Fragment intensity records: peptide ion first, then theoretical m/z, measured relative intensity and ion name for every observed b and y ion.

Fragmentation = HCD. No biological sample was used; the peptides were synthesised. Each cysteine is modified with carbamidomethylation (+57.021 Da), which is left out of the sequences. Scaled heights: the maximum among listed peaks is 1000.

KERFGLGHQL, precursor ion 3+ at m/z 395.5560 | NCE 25
132.102 (86) <y1>;
199.113 (14) <y3^2+>;
207.627 (9) <b3^2+>;
260.160 (147) <y2>;
366.214 (23) <b6^2+>;
386.211 (19) <y7^2+>;
397.219 (17) <y3>;
454.241 (117) <y4>;
463.254 (1000) <b8^2+>;
464.262 (119) <y8^2+>;
527.283 (265) <b9^2+>;
528.783 (532) <y9^2+>;
567.325 (16) <y5>;
771.415 (89) <y7>;
788.441 (40) <b7>

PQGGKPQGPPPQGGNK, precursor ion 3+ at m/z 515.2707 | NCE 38
147.113 (431) <y1>;
226.119 (1000) <b2>;
283.140 (417) <b3>;
375.199 (268) <y4>;
468.257 (415) <b5>;
490.251 (218) <y10^2+>;
565.309 (246) <b6>;
600.310 (779) <y6>;
697.363 (817) <y7>;
723.876 (344) <y15^2+>;
851.437 (208) <y9>;
979.496 (340) <y10>

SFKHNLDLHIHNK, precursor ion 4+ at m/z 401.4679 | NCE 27
131.081 (34) <y2^2+>;
147.113 (407) <y1>;
199.611 (138) <y3^2+>;
235.108 (182) <b2>;
250.634 (268) <b4^2+>;
256.153 (241) <y4^2+>;
261.156 (495) <y2>;
307.656 (252) <b5^2+>;
324.682 (426) <y5^2+>;
364.198 (145) <b6^2+>;
364.858 (128) <b9^3+>;
368.537 (40) <y9^3+>;
381.224 (1000) <y6^2+>;
398.215 (967) <y3>;
402.552 (56) <b10^3+>;
414.223 (324) <y10^3+>;
421.711 (543) <b7^2+>;
438.738 (453) <y7^2+>;
448.239 (76) <b11^3+>;
456.921 (707) <y11^3+>;
478.253 (197) <b8^2+>;
486.253 (159) <b12^3+>;
495.280 (298) <y8^2+>;
500.262 (436) <b4>;
505.944 (583) <y12^3+>;
511.299 (615) <y4>;
546.783 (671) <b9^2+>;
552.301 (465) <y9^2+>;
603.325 (185) <b10^2+>;
614.305 (205) <b5>;
620.831 (864) <y10^2+>;
648.358 (229) <y5>;
671.854 (41) <b11^2+>;
727.389 (43) <b6>;
761.442 (80) <y6>;
842.416 (142) <b7>;
876.469 (135) <y7>;
955.500 (78) <b8>

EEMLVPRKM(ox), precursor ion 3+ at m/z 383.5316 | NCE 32
166.053 (42) <y1>;
259.092 (35) <b2>;
274.155 (313) <y4^2+>;
294.148 (21) <y2>;
323.689 (157) <y5^2+>;
380.231 (27) <y6^2+>;
390.133 (11) <b3>;
445.751 (23) <y7^2+>;
450.249 (32) <y3>;
547.302 (1000) <y4>;
646.370 (182) <y5>;
759.455 (81) <y6>